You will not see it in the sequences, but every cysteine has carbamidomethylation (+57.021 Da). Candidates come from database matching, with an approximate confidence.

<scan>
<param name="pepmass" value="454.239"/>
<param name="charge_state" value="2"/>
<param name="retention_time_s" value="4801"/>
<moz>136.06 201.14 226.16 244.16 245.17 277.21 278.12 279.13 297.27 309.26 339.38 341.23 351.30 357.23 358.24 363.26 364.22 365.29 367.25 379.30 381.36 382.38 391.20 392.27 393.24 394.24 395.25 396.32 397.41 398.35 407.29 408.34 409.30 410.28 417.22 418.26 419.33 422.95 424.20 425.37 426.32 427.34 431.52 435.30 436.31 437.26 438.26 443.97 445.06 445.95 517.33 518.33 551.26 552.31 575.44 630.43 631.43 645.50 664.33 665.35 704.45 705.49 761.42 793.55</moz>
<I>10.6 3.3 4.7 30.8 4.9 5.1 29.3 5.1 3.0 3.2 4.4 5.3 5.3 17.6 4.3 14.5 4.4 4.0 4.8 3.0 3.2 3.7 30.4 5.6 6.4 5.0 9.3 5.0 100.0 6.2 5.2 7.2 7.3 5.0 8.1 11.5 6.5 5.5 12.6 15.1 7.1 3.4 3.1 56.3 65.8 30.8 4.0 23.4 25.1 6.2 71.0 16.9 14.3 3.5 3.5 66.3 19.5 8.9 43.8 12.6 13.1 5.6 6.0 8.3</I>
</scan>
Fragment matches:
* 244.16 = y_2 +PK
* 357.23 = y_3 +L
* 517.33 = y_4 +C
* 630.43 = y_5 +L
* 793.55 = y_6 +Y
* 397.41 = y_6^2
* 278.12 = b_3 +GGY
* 391.20 = b_4 +L
* 551.26 = b_5 +C
* 664.33 = b_6 +L
* 761.42 = b_7 +P
* 226.16 = y_2-H2O
* 363.26 = a_4
* 445.06 = p-H2O^2
* 136.06 = immonium Y
* 358.24 = y_3 M+1
* 392.27 = b_4 M+1
* 518.33 = y_4 M+1
* 552.31 = b_5 M+1
* 631.43 = y_5 M+1
* 665.35 = b_6 M+1
Match: GGYLCLPK
Probability: 0.99
Chemical formula: C41H66N10O11S; Monoisotopic mass: 906.4633 Da; Explained intensity: 57%; Cleavages seen: 6 of 7; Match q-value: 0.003; Taxon: Homo sapiens; Specificity: one end was not made by the enzyme; Order taken from the database: none

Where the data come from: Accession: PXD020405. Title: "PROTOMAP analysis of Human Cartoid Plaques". Sample from Homo sapiens. Experimental condition: material: carotid atherosclerotic plaque tissue; clinical group: carotid atherosclerosis; method: SDS-PAGE in-gel tryptic digest, label-free LC-MS/MS; fraction: gel band 9. Proteins were subjected to digestion with trypsin. Precursor fragmentation: CID. Fragment masses are of low resolution, good to about 0.5 m/z.